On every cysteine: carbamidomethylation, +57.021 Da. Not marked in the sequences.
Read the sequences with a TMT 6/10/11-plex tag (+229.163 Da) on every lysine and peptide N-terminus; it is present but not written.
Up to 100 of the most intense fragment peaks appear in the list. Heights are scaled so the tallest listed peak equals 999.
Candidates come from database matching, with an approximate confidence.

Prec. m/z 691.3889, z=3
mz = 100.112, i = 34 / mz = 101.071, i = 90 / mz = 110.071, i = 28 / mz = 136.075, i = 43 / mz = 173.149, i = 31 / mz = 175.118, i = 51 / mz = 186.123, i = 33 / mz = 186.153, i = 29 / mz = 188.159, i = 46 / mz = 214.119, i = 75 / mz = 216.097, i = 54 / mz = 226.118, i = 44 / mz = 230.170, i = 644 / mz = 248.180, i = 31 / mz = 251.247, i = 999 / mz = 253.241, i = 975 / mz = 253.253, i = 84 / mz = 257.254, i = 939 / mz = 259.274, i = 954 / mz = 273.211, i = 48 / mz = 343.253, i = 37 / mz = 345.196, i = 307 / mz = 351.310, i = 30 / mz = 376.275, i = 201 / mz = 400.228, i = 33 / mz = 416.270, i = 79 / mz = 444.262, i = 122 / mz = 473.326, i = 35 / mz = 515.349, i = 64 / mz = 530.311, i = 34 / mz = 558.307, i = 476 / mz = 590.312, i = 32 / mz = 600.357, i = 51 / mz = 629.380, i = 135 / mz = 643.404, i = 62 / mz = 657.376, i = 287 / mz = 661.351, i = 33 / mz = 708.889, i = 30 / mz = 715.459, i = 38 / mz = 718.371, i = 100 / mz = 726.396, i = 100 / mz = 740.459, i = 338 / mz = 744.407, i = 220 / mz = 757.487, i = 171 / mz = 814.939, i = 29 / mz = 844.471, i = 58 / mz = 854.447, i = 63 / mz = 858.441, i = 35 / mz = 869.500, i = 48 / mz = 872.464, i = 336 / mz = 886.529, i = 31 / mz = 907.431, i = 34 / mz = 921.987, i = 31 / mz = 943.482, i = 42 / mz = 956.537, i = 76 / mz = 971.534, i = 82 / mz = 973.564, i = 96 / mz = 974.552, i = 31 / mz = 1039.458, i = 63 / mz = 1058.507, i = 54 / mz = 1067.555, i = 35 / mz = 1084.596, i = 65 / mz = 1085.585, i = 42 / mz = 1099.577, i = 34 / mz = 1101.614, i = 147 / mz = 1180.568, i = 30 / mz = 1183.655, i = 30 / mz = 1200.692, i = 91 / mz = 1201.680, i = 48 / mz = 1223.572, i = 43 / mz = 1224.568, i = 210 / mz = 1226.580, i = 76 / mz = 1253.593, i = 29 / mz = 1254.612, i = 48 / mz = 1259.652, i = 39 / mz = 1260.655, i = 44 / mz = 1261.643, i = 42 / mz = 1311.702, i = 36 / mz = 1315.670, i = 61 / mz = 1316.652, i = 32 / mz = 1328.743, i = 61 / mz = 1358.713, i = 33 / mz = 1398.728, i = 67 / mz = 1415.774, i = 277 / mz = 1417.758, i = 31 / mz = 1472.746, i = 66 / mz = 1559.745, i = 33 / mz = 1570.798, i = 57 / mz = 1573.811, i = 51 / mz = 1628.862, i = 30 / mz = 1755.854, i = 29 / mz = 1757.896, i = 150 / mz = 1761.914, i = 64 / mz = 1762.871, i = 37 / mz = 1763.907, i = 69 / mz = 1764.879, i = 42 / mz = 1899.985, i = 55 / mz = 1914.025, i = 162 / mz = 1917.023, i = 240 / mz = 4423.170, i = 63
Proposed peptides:
  DVNVSQVQSEPQRK	99%
Precursor mass error: +1.0 ppm; Intensity explained: 40%; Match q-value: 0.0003; From protein: Ubiquinol-cytochrome c reductase iron-sulfur subunit (MGAL_10B082079, A0A8B6CGQ6); Organism: Mytilus galloprovincialis; Stretches of unproven order: P11-R13
Annotation:
m/z 101.07: imm Q
m/z 230.17: cleaved tag
m/z 345.20: b1
m/z 376.28: y1
m/z 416.27: a2
m/z 444.26: b2
m/z 515.35: y2-17
m/z 530.31: a3
m/z 558.31: b3
m/z 629.38: a4
m/z 643.40: y3-17
m/z 657.38: b4
m/z 726.40: b5-18
m/z 740.46: y4-17
m/z 744.41: b5
m/z 757.49: y4
m/z 814.94: y12^2
m/z 844.47: a6
m/z 854.45: b6-18
m/z 869.50: y5-17
m/z 872.46: b6
m/z 886.53: y5
m/z 956.54: y6-17
m/z 971.53: b7
m/z 973.56: y6
m/z 1084.60: y7-17
m/z 1101.61: y7
m/z 1183.66: y8-17
m/z 1200.69: y8
m/z 1315.67: b10
m/z 1328.74: y9
m/z 1415.77: y10

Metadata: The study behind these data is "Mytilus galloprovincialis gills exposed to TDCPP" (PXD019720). Sample organism: Mytilus galloprovincialis. The digestion used trypsin. The instrument in this experiment was LTQ Orbitrap Elite.